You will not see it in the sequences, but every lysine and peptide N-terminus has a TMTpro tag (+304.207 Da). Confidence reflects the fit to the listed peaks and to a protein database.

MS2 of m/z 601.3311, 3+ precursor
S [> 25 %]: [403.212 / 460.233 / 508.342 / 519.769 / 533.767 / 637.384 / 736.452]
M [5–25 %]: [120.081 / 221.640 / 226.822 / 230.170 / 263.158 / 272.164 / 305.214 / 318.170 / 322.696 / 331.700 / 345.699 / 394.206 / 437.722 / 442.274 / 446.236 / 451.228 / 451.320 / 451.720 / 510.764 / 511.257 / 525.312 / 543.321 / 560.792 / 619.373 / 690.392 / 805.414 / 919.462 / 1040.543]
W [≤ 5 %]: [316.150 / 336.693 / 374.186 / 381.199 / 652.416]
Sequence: HTFDNFVEGK (prob. 0.99)
Modifications: only the fixed ones; Calculated mass: 1800.9656 Da; Precursor error: +3.3 ppm; Share of listed intensity explained: 76%; Bond coverage: 9 of 9; Observed mass: 1800.971 Da; Residues the ladder does not order: none
Peak assignments:
Imm-F 120.08
b1++ 221.64
b2-H2O++ 263.16
b2++ 272.16
intact tag 305.21
b3-H2O++ 336.69
b3++ 345.70
b4-H2O++ 394.21
b4++ 403.21
b1+ 442.27
b5-H2O++ 451.23
y1+ 451.32
b5-NH3++ 451.72
b5++ 460.23
y2+ 508.34
b2-H2O+ 525.31
b6++ 533.77
b2+ 543.32
y3-H2O+ 619.37
y3+ 637.38
b3+ 690.39
y4+ 736.45
b4+ 805.41
b5+ 919.46

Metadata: The proteins had been digested by trypsin. Instrument for these spectra: Orbitrap Fusion Lumos.